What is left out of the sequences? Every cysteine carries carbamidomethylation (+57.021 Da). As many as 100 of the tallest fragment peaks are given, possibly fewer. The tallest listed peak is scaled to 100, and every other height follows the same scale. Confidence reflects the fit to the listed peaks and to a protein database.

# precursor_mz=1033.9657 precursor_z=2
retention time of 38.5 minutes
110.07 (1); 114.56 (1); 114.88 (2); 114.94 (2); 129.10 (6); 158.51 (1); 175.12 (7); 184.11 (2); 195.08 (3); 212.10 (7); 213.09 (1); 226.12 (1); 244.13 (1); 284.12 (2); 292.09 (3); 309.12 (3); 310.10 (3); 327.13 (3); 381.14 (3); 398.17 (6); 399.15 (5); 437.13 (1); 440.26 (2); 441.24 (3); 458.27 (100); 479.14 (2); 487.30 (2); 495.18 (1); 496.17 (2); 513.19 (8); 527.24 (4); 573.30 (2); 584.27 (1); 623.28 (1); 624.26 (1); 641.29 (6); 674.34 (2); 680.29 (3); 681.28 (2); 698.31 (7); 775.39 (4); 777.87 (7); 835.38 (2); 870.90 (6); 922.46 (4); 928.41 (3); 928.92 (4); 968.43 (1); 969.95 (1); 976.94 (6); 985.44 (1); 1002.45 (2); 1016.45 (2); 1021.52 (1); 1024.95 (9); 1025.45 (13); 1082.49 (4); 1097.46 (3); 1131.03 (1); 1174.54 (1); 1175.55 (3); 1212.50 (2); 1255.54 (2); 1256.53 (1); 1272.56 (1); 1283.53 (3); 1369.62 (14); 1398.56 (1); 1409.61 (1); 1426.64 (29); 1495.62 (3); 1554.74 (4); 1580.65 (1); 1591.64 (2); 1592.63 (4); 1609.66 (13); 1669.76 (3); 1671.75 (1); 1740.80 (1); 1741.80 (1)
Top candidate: NPDADKGPW[Trp->Kynurenin]CFTTDPSVR (0.90)
Mods: oxidation to kynurenine on W9
Elemental formula: C88H131N25O31S
Calculated monoisotopic mass: 2065.9164 Da
Error: +0.2 ppm
Backbone bonds with an ion: 15 of 17
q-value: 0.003
From protein: Plasminogen (PLG, P00747)
Location: 428-445
Organism: Homo sapiens
Observed mass: 2065.917 Da
Annotated peaks: y1 (175.12), a2 (184.11), b2-NH3 (195.08), b2 (212.10), internal PD (213.09), internal DK (244.13), internal PDA (284.12), b3-H2O (309.12), b3-NH3 (310.10), b3 (327.13), b4-NH3 (381.14), b4 (398.17), internal PDAD (399.15), y4-H2O (440.26), y4-NH3 (441.24), y4 (458.27), b5-H2O (495.18), b5-NH3 (496.17), b5 (513.19), internal PDADK (527.24), y5 (573.30), internal PDADKG (584.27), b6-H2O (623.28), b6-NH3 (624.26), b6 (641.29), y6 (674.34), b7-H2O (680.29), b7-NH3 (681.28), b7 (698.31), y7 (775.39), y13 2+ (777.87), y14 2+ (835.38), y15 2+ (870.90), y8 (922.46), y16 2+ (928.41), y16 2+ iso1 (928.92), y17-NH3 2+ (968.43), y17 2+ (976.94), b9 (985.44), prec-H2O 2+ (1024.95), prec-NH3 2+ (1025.45), y9 (1082.49), y10-NH3 (1255.54), y10 (1272.56), y11 (1369.62), y12-NH3 (1409.61), y12 (1426.64), y13 (1554.74), b14-H2O (1591.64), b14-NH3 (1592.63), b14 (1609.66), y14 (1669.76), y15 (1740.80), y15 iso1 (1741.80)

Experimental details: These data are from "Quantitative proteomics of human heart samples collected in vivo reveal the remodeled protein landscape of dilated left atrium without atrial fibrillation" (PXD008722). The biological source of the sample is Homo sapiens. Sample details: material: right atrium biopsy; clinical group: mitral valve regurgitation; fraction: 11. The digesting enzyme was trypsin. The instrument was Q Exactive, and the fragmentation method was HCD.